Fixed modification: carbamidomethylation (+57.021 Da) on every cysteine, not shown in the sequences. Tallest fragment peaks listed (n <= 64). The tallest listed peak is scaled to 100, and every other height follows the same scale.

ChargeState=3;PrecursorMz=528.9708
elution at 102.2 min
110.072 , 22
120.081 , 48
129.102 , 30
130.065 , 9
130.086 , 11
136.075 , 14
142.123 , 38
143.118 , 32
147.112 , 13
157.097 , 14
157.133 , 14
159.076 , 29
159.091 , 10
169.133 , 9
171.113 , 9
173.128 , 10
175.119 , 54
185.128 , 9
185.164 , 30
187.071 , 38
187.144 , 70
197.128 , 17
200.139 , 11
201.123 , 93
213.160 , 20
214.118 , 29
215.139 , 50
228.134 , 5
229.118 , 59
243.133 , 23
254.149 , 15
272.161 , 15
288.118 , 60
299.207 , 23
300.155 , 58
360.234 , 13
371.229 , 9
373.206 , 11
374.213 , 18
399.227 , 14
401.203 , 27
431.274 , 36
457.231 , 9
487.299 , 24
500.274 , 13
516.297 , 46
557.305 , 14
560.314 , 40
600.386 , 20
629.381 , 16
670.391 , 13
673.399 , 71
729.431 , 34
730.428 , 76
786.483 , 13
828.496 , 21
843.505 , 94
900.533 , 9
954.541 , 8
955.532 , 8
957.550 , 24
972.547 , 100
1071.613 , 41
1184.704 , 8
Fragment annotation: 175.119 (y1 +R), 360.234 (y3 +GK), 431.274 (y4 +A), 560.314 (y5 +E), 673.399 (y6 +I), 786.483 (y7 +I), 843.505 (y8 +G), 972.547 (y9 +E), 1071.613 (y10 +V), 1184.704 (y11 +L), 215.139 (b2 +IT), 272.161 (b3 +G), 401.203 (b4 +E), 954.541 (y9-H2O), 197.128 (b2-H2O), 254.149 (b3-H2O), 187.144 (a2), 373.206 (a4), 288.118 (TGE internal), 300.155 (GEL internal), 399.227 (GELV internal)
Call: ITGELVEGIIEAGKR - confident, 99%
Mods: none
Chemical formula: C69H121N19O23
Monoisotopic mass: 1583.8883 Da
Explained intensity: 45%
Backbone bonds with an ion: 12 of 14
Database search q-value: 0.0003
Observed mass: 1583.891 Da
Residues the ladder does not order: I1-T2, G13-K14

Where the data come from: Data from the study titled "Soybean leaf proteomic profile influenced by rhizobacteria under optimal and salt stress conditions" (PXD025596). The sample comes from Glycine max. Digested with trypsin. Acquisition instrument: Q Exactive HF.